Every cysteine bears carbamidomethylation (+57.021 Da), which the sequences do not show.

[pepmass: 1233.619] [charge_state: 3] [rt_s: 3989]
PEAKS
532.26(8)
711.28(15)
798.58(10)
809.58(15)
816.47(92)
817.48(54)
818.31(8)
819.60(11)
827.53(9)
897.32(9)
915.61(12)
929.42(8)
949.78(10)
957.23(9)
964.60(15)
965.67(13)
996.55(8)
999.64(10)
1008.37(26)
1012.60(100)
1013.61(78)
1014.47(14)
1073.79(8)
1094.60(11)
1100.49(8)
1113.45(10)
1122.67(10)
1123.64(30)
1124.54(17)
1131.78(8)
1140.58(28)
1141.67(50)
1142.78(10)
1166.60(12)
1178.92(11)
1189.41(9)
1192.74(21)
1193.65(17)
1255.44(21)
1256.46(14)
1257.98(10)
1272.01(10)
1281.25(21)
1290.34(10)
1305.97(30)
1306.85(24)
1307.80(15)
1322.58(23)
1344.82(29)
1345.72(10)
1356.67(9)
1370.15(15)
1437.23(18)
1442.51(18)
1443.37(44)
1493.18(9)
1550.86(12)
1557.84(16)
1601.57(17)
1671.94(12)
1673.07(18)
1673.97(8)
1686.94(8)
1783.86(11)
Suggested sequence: TVLDTALLHEVIGGHDPMDQTSIDQPVPATTEAAR [fairly high]
Modified residues: none
Formula: C158H256N44O56S
Monoisotopic mass: 3697.8258 Da
Share of listed intensity explained: 48%
Backbone bonds with an ion: 11 of 34
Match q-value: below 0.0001
Observed mass: 3697.835 Da
Residues the ladder does not order: T1-L7, E10-V11, G13-D16, P17-D19, Q20-I23, D24-Q25, P28-R35
Assignments:
m/z 816.47: y8
m/z 817.48: y8 isotope
m/z 827.53: b8
m/z 915.61: y9
m/z 964.60: b9
m/z 1008.37: b19 2+
m/z 1012.60: y10
m/z 1013.61: y10 isotope
m/z 1122.67: b21 2+ or y11-H2O
m/z 1140.58: y11 or y21 2+
m/z 1192.74: b11
m/z 1193.65: b11 isotope
m/z 1255.44: y12
m/z 1256.46: y12 isotope
m/z 1305.97: b12
m/z 1306.85: b12 isotope
m/z 1442.51: b27 2+
m/z 1493.18: y28 2+
m/z 1671.94: b16

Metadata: Species: Cutibacterium granulosum DSM 20700. Protein cleavage by trypsin. MS2 spectra: CID, acquired on Orbitrap Fusion Lumos. Fragments were measured at unit resolution, so match them within 0.5 m/z.